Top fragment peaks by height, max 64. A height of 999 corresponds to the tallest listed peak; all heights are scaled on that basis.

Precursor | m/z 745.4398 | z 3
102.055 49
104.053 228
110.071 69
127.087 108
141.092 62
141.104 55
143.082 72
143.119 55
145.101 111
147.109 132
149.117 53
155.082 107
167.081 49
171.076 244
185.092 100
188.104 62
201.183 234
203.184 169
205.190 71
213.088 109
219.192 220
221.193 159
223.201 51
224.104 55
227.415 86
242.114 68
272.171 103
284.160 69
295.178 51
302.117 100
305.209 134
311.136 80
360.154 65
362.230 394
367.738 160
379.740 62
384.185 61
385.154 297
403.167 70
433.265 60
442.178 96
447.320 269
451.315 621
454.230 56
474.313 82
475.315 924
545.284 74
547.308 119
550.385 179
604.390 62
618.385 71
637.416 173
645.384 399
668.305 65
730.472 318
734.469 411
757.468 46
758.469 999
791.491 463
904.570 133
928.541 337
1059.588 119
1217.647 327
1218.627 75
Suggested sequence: [iTRAQ8plex]-GIP[Oxidation]GLP[Oxidation]GMTGILGPSVK[iTRAQ8plex], 75%
Neutral mass: 2233.298 Da
Fragment assignments: 451.32 [y1], 550.39 [y2], 637.42 [y3], 734.47 [y4], 367.74 [y4^2], 791.49 [y5], 904.57 [y6], 362.23 [b1], 475.32 [b2], 645.38 [b4], 758.47 [b5], 928.54 [b7], 1217.65 [b10], 447.32 [a2], 730.47 [a5], 127.09 [GP-CO internal], 143.08 [P[Oxidation]G-CO internal], 155.08 [GP internal], 167.08 [PS-H2O internal], 171.08 [P[Oxidation]G internal], 185.09 [PS internal], 224.10 [GPS-H2O internal], 242.11 [GPS internal], 284.16 [IP[Oxidation]G internal], 302.12 [P[Oxidation]GM internal], 403.17 [P[Oxidation]GMT internal], 454.23 [P[Oxidation]GLP[Oxidation]G internal], 104.05 [immonium M], 305.21 [intact tag]

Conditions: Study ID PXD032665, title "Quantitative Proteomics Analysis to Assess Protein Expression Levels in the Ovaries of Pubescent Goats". Derived from Capra hircus. Recorded for this sample: strain: Anhui white goat; material: ovary; itraq mix: prepubertal and pubertal ovaries. Digestion: trypsin. Spectra from Q Exactive HF.